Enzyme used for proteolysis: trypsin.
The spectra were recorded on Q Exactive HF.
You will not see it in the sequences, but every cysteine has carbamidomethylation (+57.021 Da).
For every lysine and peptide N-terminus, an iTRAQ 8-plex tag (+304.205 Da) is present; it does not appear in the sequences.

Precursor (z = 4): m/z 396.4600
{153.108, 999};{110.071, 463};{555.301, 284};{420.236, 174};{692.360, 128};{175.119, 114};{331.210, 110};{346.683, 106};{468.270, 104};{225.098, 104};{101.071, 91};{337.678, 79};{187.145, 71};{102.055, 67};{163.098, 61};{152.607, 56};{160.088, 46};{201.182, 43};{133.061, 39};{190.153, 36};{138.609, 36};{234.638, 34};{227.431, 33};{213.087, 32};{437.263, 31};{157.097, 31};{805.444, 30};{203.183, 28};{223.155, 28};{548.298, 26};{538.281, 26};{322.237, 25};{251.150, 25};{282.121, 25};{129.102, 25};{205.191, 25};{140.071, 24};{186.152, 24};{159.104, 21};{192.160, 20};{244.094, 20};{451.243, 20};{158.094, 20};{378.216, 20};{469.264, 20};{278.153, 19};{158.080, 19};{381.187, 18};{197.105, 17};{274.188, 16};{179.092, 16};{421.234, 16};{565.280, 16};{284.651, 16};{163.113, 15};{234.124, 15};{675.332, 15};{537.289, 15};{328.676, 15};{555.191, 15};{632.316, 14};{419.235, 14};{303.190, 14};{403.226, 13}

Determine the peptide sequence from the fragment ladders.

The precursor ion at m/z 396.4600 carries charge 4+, so its neutral mass is 1581.811 Da.

y ladder, read from the C-terminal end, beginning with water plus a proton (19.018):
y1 175.119: +156.101 = R
y2 274.188: +99.069 = V
y3 331.210: +57.022 = G
y4 468.270: +137.060 = H
y5 555.301: +87.031 = S
y6 692.360: +137.059 = H
y7 805.444: +113.084 = L/I
Last y -> MH+ (whole peptide): 777.37 = residues left unassigned

b ladder as read from the N-terminus, with a proton (1.007) as the base:
b1 420.236: +419.229 = D with the terminal +304.21
b2 548.298: +128.062 = Q

The complement of y 805.444 lies 230.08 from b 548.298: a gap that could be E + T

So far the sequence reads DQ(230.08 Da)LHSHGVR, with masses in place of the unread parts. Any L could be I.

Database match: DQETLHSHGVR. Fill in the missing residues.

ET accounts for the 230.08 gap (calc. 230.090).
Total: 1581.817 Da calculated, 1581.811 Da from the precursor.

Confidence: very high, 99%
Interpreted peaks:
  110.071 Imm-H
  555.301 y5
  420.236 b1
  692.360 y6
  175.119 y1
  331.210 y3
  346.683 y6++
  468.270 y4
  225.098 internal HS
  101.071 Imm-Q
  337.678 y6-H2O++
  102.055 Imm-E
  234.638 y4++
  157.097 internal GV
  805.444 y7
  223.155 internal LH-CO
  548.298 b2
  251.150 internal LH
  282.121 internal SHG
  129.102 internal GV-CO
  451.243 y4-NH3
  158.094 y1-NH3
  278.153 y5++
  381.187 internal SHGV
  197.105 internal HS-CO
  274.188 y2
  675.332 y6-NH3
  537.289 y5-H2O
  403.226 y7++